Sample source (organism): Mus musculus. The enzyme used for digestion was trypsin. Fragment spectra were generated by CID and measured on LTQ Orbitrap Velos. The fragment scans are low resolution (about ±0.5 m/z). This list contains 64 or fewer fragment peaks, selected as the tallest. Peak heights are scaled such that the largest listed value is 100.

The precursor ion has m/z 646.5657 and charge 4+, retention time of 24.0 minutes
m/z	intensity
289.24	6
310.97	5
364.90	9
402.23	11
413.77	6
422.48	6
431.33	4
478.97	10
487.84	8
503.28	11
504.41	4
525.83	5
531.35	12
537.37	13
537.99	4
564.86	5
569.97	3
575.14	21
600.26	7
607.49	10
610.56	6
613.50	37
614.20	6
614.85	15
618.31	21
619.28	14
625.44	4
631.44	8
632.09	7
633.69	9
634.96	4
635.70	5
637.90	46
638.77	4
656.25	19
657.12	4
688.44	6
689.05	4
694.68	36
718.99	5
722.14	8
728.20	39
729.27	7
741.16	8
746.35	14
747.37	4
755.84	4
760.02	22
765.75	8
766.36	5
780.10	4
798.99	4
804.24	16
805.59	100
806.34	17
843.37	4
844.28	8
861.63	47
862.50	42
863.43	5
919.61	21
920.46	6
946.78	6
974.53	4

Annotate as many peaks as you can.
y(2): 289.24
y(3): 402.23
y(4): 503.28
y(4) iso1: 504.41
y(5)-18: 600.26
y(5): 618.31
y(6): 746.35
y(6) iso1: 747.37
b(12)(2+): 805.59
y(7)-18: 843.37
y(7)-17: 844.28
b(13)(2+) or y(7): 861.63
b(14)(2+): 919.61
y(8): 974.53

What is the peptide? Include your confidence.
{"(tmt)-NNYATMRPDSTEIDQDTINR": "very high, 99%"}

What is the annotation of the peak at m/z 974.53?
Peak m/z 974.53 -> y(8): the last 8 residues (IDQDTINR), charge 1+.

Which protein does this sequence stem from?
Collagen alpha-2(VI) chain (Col6a2, Q02788), residues 229 to 248.

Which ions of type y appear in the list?
y2, y3, y4, y5, y6 and y8.

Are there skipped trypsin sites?
Missed cleavages: none.